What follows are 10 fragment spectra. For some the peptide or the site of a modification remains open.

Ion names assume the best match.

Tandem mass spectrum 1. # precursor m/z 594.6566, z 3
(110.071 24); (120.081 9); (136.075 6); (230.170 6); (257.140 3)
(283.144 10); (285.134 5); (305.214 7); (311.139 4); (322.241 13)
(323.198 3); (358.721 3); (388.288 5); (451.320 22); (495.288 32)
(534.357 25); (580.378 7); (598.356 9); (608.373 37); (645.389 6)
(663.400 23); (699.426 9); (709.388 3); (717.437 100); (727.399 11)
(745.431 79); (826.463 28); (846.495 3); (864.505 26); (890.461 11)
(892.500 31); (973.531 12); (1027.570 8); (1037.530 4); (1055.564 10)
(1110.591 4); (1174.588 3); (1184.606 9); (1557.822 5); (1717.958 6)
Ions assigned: 451.320 -> y1 +K[TMTpro], 598.356 -> y2 +M[Oxidation], 727.399 -> y3 +E, 890.461 -> y4 +Y, 1037.530 -> y5 +F, 1174.588 -> y6 +H, 495.288 -> b1 +[TMTpro]-W[Trp->Kynurenin], 608.373 -> b2 +L, 745.431 -> b3 +H, 892.500 -> b4 +F, 1055.564 -> b5 +Y, 1184.606 -> b6 +E, 534.357 -> y2-CH4SO, 663.400 -> y3-CH4SO, 709.388 -> y3-H2O, 826.463 -> y4-CH4SO, 973.531 -> y5-CH4SO, 1110.591 -> y6-CH4SO, 580.378 -> a2, 717.437 -> a3, 864.505 -> a4, 1027.570 -> a5, 257.140 -> int. HF-CO, 283.144 -> int. FY-CO, 285.134 -> int. HF, 311.139 -> int. FY, 110.071 -> immonium H, 120.081 -> immonium F, 136.075 -> immonium Y, 305.214 -> intact tag
Top hit: [TMTpro]-W[Trp->Kynurenin]LHFYEM[Oxidation]K[TMTpro], probability 90%
PTMs: a TMTpro tag on the N-terminus, oxidation to kynurenine on W1, oxidation on M7 and a TMTpro tag on K8
Matched intensity: 91%
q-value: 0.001
Measured neutral mass: 1780.948 Da

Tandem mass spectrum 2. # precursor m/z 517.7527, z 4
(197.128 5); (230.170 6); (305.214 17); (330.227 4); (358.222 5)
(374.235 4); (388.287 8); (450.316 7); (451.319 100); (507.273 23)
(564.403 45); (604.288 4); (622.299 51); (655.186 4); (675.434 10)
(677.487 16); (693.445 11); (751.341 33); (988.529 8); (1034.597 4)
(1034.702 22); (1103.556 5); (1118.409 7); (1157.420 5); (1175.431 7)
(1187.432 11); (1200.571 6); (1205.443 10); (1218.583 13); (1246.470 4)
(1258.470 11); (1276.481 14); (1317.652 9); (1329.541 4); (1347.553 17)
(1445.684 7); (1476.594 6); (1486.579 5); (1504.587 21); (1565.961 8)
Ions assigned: 451.319 -> y1 +K[TMTpro], 564.403 -> y2 +L, 693.445 -> y3 +E, 1103.556 -> y7, 1218.583 -> y8 +D, 1317.652 -> y9 +V, 507.273 -> b2 +[TMTpro]-SD, 622.299 -> b3 +D, 751.341 -> b4 +E, 1118.409 -> b7 +VDD[Cation:Ca], 1205.443 -> b8 +S, 1276.481 -> b9 +A, 1504.587 -> b11 +VE, 675.434 -> y3-H2O, 1200.571 -> y8-H2O, 604.288 -> b3-H2O, 1187.432 -> b8-H2O, 1258.470 -> b9-H2O, 1486.579 -> b11-H2O, 1476.594 -> a11, 305.214 -> intact tag
Top hit: [TMTpro]-SDDEVDDSAVELK[TMTpro] with a calcium ion in place of two protons (+37.947 Da) (unlocalised), probability 90%
Measured neutral mass: 2066.982 Da

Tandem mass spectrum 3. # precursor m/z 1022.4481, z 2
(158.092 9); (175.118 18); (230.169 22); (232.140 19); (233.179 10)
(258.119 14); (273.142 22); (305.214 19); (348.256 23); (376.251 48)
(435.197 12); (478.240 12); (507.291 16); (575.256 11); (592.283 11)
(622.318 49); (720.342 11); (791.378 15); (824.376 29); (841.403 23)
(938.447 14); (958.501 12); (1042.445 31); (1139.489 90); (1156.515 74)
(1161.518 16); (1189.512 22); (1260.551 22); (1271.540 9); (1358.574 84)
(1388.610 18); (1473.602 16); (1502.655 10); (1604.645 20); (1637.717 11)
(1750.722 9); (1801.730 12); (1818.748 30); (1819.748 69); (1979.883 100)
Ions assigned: 175.118 -> y1 +R, 232.140 -> y2 +G, 376.251 -> b1 +[TMTpro]-A, 507.291 -> b2 +M, 622.318 -> b3 +D, 824.376 -> b5 +SD, 1042.445 -> b6 +W[Dioxidation], 1189.512 -> b7 +F, 1260.551 -> b8 +A, 1388.610 -> b9 +Q, 1502.655 -> b10 +N, 158.092 -> y1-NH3, 478.240 -> y4-CH4SO, 592.283 -> y5-CH4SO, 720.342 -> y6-CH4SO, 791.378 -> y7-CH4SO, 938.447 -> y8-CH4SO, 1156.515 -> y9-CH4SO, 1271.540 -> y10-CH4SO, 1358.574 -> y11-CH4SO, 1473.602 -> y12-CH4SO, 1604.645 -> y13-CH4SO, 348.256 -> a1, 1161.518 -> a7, 305.214 -> intact tag
Top hit: [TMTpro]-AMDSDW[Dioxidation]FAQNYM[Oxidation]GR, probability 90%
PTMs: a TMTpro tag on the N-terminus, dioxidation on W6 and oxidation on M12
Matched intensity: 58%
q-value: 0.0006
Measured neutral mass: 2042.882 Da

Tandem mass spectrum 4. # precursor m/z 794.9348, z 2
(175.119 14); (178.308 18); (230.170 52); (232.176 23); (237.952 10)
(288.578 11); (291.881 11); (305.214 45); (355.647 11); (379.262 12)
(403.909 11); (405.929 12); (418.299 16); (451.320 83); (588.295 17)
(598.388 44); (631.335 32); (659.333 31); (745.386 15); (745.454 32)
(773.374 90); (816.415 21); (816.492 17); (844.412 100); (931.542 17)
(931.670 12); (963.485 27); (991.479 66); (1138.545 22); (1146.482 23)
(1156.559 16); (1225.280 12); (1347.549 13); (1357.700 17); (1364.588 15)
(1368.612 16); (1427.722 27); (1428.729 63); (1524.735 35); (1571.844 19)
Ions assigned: 451.320 -> y1 +K[TMTpro], 598.388 -> y2 +F, 745.454 -> y3 +F, 816.492 -> y4 +A, 588.295 -> b3 +[TMTpro]-D[Dehydrated]EG, 659.333 -> b4 +A, 773.374 -> b5 +N, 844.412 -> b6 +A, 991.479 -> b7 +F, 1138.545 -> b8 +F, 631.335 -> a4, 816.415 -> a6, 963.485 -> a7, 305.214 -> intact tag
Top hit: [TMTpro]-D[Dehydrated]EGANAFFK[TMTpro], probability 45%; or [TMTpro]-DE[Dehydrated]GANAFFK[TMTpro], probability 45%
The peaks do not settle the modification site.
Measured neutral mass: 1587.855 Da

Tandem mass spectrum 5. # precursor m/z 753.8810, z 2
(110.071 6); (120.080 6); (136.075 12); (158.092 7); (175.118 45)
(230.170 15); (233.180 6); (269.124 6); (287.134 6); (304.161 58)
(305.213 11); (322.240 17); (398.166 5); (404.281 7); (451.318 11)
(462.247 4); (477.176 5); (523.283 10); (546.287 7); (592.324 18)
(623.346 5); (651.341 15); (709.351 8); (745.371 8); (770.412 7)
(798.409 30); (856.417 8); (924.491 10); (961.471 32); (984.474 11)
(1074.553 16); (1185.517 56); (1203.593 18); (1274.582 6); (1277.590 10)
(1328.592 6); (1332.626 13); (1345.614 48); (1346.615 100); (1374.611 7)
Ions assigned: 175.118 -> y1 +R, 304.161 -> y2 +E, 546.287 -> y4 +LE, 709.351 -> y5 +Y, 856.417 -> y6 +F, 984.474 -> y7 +Q, 523.283 -> b1 +[TMTpro]-W[Dioxidation], 651.341 -> b2 +Q, 798.409 -> b3 +F, 961.471 -> b4 +Y, 1074.553 -> b5 +L, 1203.593 -> b6 +E, 158.092 -> y1-NH3, 287.134 -> y2-NH3, 623.346 -> a2, 770.412 -> a3, 745.371 -> prec-NH3++, 120.080 -> immonium F, 136.075 -> immonium Y, 305.213 -> intact tag
Top hit: [TMTpro]-W[Dioxidation]QFYLEER, probability 90%
PTMs: a TMTpro tag on the N-terminus and dioxidation on W1
Matched intensity: 47%
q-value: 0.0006
Measured neutral mass: 1505.747 Da

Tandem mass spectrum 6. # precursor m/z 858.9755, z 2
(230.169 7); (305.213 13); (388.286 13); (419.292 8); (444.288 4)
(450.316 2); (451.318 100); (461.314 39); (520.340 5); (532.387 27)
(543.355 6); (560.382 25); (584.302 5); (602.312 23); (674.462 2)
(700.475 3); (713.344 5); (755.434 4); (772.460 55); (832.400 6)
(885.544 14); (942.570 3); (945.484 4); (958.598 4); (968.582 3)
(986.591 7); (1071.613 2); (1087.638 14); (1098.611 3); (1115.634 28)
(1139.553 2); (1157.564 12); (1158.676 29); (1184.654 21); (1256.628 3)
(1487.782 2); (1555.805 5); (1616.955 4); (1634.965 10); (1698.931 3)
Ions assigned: 451.318 -> y1 +K[+304.2071], 602.312 -> y2 +C[+47.9847], 832.400 -> y4 +TE, 945.484 -> y5 +I, 1157.564 -> y7 +PD, 1256.628 -> y8 +V, 461.314 -> b1 +[+304.2071]-R, 560.382 -> b2 +V, 772.460 -> b4 +PD, 885.544 -> b5 +I, 986.591 -> b6 +T, 1115.634 -> b7 +E, 584.302 -> y2-H2O, 713.344 -> y3-H2O, 1139.553 -> y7-H2O, 543.355 -> b2-NH3, 755.434 -> b4-NH3, 968.582 -> b6-H2O, 1098.611 -> b7-NH3, 532.387 -> a2, 958.598 -> a6, 1087.638 -> a7, 305.213 -> intact tag
Top hit: [+304.2071]-RVPDITEC[+47.9847]K[+304.2071], probability 40%; or something else, probability 60%
Measured neutral mass: 1715.936 Da

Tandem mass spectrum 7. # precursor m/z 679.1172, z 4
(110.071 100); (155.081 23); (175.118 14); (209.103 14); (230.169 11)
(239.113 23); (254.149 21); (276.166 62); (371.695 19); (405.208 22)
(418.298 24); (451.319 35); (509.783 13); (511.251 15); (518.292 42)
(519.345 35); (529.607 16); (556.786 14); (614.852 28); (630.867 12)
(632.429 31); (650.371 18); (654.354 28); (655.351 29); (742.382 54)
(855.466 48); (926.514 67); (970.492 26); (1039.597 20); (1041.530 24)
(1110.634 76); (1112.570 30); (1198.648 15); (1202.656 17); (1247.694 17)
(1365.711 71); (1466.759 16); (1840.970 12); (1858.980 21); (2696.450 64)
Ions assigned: -
Top hit: none found
Measured neutral mass: 2712.440 Da

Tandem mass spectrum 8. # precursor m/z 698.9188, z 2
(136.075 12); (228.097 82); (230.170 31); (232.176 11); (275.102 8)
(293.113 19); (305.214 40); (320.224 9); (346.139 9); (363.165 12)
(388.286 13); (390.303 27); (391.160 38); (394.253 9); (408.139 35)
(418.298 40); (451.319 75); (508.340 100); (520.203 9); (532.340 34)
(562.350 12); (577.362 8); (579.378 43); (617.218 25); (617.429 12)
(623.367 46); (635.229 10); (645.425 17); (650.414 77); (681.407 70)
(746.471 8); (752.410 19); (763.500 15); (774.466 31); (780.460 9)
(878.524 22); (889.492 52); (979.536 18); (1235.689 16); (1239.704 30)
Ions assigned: 451.319 -> y1 +K[TMTpro], 508.340 -> y2 +G, 623.367 -> y3 +D, 752.410 -> y4 +Q[Deamidated], 979.536 -> y6 +NL, 418.298 -> b1 +[TMTpro]-L, 532.340 -> b2 +N, 645.425 -> b3 +L, 774.466 -> b4 +Q[Deamidated], 889.492 -> b5 +D, 390.303 -> a1, 617.429 -> a3, 746.471 -> a4, 305.214 -> intact tag
Top hit: [TMTpro]-LNLQ[Deamidated]DGK[TMTpro], probability 99%
PTMs: a TMTpro tag on the N-terminus, deamidation on Q4 and a TMTpro tag on K7
Matched intensity: 45%
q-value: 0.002
Measured neutral mass: 1395.823 Da

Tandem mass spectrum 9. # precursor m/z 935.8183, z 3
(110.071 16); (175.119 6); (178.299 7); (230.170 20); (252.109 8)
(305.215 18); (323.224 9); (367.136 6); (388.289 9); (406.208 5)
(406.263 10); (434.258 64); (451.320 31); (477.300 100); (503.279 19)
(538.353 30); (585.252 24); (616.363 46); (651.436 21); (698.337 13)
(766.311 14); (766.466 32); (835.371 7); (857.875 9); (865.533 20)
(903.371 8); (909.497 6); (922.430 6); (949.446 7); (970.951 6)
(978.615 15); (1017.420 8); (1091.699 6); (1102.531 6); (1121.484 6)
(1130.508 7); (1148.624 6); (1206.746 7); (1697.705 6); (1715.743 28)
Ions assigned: 451.320 -> y1 +K[+304.2071], 538.353 -> y2 +S, 651.436 -> y3 +L, 766.466 -> y4 +D, 865.533 -> y5 +V, 978.615 -> y6 +L, 1091.699 -> y7 +I, 434.258 -> b1 +[+304.2071]-E, 585.252 -> b2 +C[+47.9847], 698.337 -> b3 +I, 949.446 -> b5 +NH, 1121.484 -> b7 +GD, 857.875 -> b12++, 970.951 -> b14++ +IL, 1697.705 -> b12-NH3, 406.263 -> a1, 252.109 -> int. NH, 367.136 -> int. NDH, 110.071 -> immonium H, 305.215 -> intact tag
Top hit: [+304.2071]-EC[+47.9847]INHGDLNDHNILVDLSK[+304.2071], probability 40%; or something else, probability 60%
Measured neutral mass: 2804.433 Da

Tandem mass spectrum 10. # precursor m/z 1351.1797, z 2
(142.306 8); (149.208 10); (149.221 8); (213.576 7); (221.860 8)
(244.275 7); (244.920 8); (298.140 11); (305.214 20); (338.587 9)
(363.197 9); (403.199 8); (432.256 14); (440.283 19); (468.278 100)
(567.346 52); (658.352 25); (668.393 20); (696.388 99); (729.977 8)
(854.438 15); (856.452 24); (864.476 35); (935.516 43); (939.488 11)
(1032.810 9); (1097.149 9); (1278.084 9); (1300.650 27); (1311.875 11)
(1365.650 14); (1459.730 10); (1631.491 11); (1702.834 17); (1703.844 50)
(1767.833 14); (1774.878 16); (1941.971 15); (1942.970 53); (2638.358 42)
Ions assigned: 432.256 -> y4, 658.352 -> y6 +PE, 856.452 -> y8 +PT, 468.278 -> b1 +[TMTpro]-Y, 567.346 -> b2 +V, 696.388 -> b3 +E, 864.476 -> b5 +PA, 935.516 -> b6 +A, 1942.970 -> b15, 939.488 -> y9-CH4SO, 1300.650 -> y12-CH4SO, 1702.834 -> y16-CH4SO, 1941.971 -> y19-CH4SO, 440.283 -> a1, 668.393 -> a3, 298.140 -> int. EPA, 403.199 -> int. APFS, 305.214 -> intact tag
Top hit: [TMTpro]-YVEPAAPFSAPTYM[Oxidation]PTPEAVSR, probability 65%; or [TMTpro]-YVEPAAP[Oxidation]FSAPTYMPTPEAVSR, probability 15%; or [TMTpro]-YVEPAAPFSAP[Oxidation]TYMPTPEAVSR, probability 10%
The peaks do not settle the modification site.
Measured neutral mass: 2700.345 Da

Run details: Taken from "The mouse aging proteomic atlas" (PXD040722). Sample species: Mus musculus. Protease for the digest: trypsin. The peptides were measured on Orbitrap Fusion Lumos.